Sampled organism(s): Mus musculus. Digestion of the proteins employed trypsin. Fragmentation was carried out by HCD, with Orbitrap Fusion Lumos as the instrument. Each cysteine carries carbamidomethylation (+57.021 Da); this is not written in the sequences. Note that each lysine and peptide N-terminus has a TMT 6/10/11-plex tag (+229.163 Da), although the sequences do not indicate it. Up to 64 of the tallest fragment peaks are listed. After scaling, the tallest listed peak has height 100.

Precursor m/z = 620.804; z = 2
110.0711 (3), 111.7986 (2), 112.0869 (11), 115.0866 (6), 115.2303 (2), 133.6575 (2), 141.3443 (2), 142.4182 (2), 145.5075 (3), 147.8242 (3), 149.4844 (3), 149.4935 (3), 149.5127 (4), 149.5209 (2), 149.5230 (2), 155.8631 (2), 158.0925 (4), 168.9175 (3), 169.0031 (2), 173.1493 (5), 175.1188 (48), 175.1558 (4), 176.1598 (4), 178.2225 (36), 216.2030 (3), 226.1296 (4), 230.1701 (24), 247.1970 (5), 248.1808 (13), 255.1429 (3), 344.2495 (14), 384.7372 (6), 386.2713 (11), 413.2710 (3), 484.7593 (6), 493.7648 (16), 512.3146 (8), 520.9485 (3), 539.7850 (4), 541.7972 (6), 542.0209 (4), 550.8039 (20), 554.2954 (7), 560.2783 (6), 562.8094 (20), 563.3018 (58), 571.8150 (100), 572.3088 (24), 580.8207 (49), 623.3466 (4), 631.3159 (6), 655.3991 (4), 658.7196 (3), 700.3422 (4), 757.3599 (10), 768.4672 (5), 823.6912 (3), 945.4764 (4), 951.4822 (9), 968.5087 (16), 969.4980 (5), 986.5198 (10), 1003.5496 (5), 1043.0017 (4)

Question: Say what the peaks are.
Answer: 175.1188: y(1) | 560.2783: y(6) | 631.3159: y(7) | 386.2713: b(1) | 158.0925: y(1)-NH3 | 700.3422: y(8)-H3PO4 | 757.3599: y(9)-H3PO4 | 512.3146: b(3)-H3PO4 | 968.5087: b(9)-H3PO4 | 484.7593: b(9)-H3PO4++ | 571.8150: parent-H3PO4++ | 112.0869: imm(R-NH3) | 230.1701: whole tag

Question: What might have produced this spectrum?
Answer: RGS(+79.97)AGGVGDR, probability 99%

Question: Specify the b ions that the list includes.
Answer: b1.

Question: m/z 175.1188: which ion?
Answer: The annotation at m/z 175.1188 is y(1), which stands for the last residue (R), charge 1+.

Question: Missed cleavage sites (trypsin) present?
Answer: The sequence shows 1: after R1.